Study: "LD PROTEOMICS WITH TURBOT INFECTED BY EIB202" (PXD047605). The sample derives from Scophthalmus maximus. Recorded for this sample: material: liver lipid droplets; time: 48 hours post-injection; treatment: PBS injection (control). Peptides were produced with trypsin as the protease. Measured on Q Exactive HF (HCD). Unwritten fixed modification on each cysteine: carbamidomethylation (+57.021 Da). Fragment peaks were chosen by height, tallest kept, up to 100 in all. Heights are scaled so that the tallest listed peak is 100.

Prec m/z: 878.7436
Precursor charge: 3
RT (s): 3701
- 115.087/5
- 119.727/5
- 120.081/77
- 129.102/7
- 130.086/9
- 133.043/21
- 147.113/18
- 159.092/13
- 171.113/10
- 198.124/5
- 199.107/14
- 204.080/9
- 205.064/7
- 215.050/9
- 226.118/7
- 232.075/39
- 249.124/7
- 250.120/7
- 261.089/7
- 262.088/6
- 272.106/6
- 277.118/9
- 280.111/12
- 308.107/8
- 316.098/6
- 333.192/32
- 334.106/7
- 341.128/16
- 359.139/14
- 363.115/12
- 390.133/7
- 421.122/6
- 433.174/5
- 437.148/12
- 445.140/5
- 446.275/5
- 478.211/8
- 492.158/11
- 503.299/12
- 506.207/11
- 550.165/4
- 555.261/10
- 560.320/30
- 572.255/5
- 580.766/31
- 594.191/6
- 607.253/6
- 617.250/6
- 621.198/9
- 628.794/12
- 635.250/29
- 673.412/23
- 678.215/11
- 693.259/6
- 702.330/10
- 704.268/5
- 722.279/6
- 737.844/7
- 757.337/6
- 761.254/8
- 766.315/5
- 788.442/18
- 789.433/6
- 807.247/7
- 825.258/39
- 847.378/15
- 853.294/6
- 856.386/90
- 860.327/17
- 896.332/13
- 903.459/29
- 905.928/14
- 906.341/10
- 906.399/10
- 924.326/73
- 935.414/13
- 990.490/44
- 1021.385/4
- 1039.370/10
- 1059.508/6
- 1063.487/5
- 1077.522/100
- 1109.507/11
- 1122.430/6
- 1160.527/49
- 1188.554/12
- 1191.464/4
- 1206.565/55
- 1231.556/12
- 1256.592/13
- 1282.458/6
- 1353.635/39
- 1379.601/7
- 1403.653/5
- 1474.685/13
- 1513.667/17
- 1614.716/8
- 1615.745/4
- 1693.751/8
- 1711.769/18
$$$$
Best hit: KDHIIDEEEFFAPQFDYDFTK
Certainty: highly likely, 90%
PTMs: none | Matched intensity: 20% | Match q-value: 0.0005 | Measured neutral mass: 2633.209 Da | Residues the ladder does not order: K1-E9, F15-T20
Fragment annotation:
  147.11 y1
  935.41 y7
  1063.49 y8
  1160.53 y9
  580.77 y9²⁺
  1231.56 y10
  1109.51 b9
  555.26 b9²⁺
  1256.59 b10
  628.79 b10²⁺
  1403.65 b11
  702.33 b11²⁺
  1474.69 b12
  737.84 b12²⁺
  129.10 y1-H2O
  130.09 y1-NH3
  572.26 y9-NH3²⁺
  226.12 b2-H2O
  120.08 immonium F
Another precursor seems to contribute: ACMEEGM(+15.99)VPTCFESSDDLGGLWK, 3+, precursor 879.03. Ions: b2 232.08, y2 333.19, b3 363.12, y3 446.28, b4 492.16, y4 503.30, y5 560.32, b5 621.20, b7 825.26, y8 903.46, b8 924.33, y9 990.49, b9 1021.39, y10 1077.52, b10 1122.43, y11 1206.57, b11 1282.46, y12 1353.64, y13 1513.67, y14 1614.72, y15 1711.77